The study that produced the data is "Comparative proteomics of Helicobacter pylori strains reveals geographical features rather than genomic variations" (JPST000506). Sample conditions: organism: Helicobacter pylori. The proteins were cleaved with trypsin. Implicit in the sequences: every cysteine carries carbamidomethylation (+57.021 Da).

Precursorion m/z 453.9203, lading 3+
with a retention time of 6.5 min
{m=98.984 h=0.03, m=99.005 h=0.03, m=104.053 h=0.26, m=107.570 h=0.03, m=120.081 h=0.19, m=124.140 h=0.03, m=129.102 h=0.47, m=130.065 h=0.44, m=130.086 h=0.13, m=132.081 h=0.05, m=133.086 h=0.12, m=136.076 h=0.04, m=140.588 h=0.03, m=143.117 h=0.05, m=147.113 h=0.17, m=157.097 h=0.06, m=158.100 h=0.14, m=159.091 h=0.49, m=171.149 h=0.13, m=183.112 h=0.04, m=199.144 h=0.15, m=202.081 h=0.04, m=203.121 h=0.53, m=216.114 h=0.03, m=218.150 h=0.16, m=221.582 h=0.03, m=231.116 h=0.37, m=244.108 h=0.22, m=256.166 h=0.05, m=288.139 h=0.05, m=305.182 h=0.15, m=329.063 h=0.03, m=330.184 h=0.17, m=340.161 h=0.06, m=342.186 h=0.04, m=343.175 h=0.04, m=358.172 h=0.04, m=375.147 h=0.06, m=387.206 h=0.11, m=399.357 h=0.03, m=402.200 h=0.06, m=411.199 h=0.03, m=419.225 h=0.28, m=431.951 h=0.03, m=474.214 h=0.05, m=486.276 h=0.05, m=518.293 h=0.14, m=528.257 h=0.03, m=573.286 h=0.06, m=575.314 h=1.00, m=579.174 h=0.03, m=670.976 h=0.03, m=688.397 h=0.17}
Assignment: MVVVGWLGVNSAK
Certainty: 99%
Error: +0.8 ppm; Intensity explained: 74%; Backbone bonds with an ion: 10 of 12; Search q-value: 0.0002; Residues the ladder does not order: M1-V2, V4-G5
Peak labels:
- 104.053: M immonium
- 129.102: y1-H2O
- 130.086: y1-NH3
- 147.113: y1
- 157.097: int. VG
- 159.091: W immonium
- 171.149: int. VV-CO
- 199.144: int. VV
- 202.081: int. NS
- 203.121: a2
- 216.114: int. GW-CO
- 218.150: y2
- 231.116: b2
- 244.108: int. GW
- 256.166: int. VVG
- 305.182: y3
- 330.184: b3
- 343.175: int. VGW
- 358.172: int. GVNS
- 402.200: y4-NH3
- 419.225: y4
- 486.276: b5
- 518.293: y5
- 575.314: y6
- 688.397: y7